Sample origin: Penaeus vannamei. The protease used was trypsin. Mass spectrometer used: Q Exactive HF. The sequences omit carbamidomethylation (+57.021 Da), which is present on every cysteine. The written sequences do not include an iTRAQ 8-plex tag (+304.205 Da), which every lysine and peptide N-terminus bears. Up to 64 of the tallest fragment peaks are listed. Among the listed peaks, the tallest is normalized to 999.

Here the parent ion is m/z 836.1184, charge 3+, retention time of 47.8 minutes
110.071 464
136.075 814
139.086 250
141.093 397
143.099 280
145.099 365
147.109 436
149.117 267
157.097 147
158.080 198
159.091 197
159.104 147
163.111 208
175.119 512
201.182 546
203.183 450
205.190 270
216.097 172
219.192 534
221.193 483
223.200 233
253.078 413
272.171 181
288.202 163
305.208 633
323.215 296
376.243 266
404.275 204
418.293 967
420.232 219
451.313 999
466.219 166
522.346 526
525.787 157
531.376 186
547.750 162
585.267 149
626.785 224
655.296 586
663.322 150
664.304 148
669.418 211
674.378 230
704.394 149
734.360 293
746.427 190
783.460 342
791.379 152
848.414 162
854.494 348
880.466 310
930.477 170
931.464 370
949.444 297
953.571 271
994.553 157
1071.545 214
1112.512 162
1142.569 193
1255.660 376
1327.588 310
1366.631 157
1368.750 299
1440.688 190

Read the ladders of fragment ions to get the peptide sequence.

The precursor at m/z 836.1184 with charge 3+ has a neutral mass of 2505.333 Da.

y series (read from the C-terminus; start 19.018, water plus a proton):
y1 451.313: +432.295 = K(+304.21)
y2 522.346: +71.033 = A
y3 669.418: +147.072 = F
y4 783.460: +114.042 = N
y5 854.494: +71.034 = A
y6 953.571: +99.077 = V
From the last y ion to the intact peptide (MH+): 1552.77 = residues left unassigned

Starting from a proton (1.007), the b series reads from the N-terminus:
b1 420.232: +419.225 = D with the terminal +304.21
b3 663.322: +243.090 = a gap that could be D + Q, or E + N, or G + W
b4 734.360: +71.038 = A
b5 791.379: +57.019 = G
b6 848.414: +57.035 = G
b7 949.444: +101.030 = T
b8 1112.512: +163.068 = Y
b? 1327.588: +215.076 = a gap that could be N + T, or Q + S
b? 1440.688: +113.100 = L/I

The complement of y 953.571 lies 113.09 from b 1440.688: L/I

What the steps support is D{243.090}AGGTY{215.076}LLVANFAK; they leave the rest open. L is written for L/I.

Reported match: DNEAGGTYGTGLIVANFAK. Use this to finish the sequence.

243.090 Da is NE, whose residues add up to 243.086.
215.076 Da is GTG, whose residues add up to 215.091.
The whole peptide comes to 2505.332 Da, against 2505.333 measured.

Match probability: 99%
Peak annotations: 451.31 (y1) | 522.35 (y2) | 669.42 (y3) | 783.46 (y4) | 854.49 (y5) | 953.57 (y6) | 420.23 (b1) | 663.32 (b3) | 734.36 (b4) | 791.38 (b5) | 848.41 (b6) | 949.44 (b7) | 1112.51 (b8) | 1327.59 (b11) | 1440.69 (b12) | 216.10 (GGT internal) | 136.08 (Imm-Y) | 305.21 (whole tag)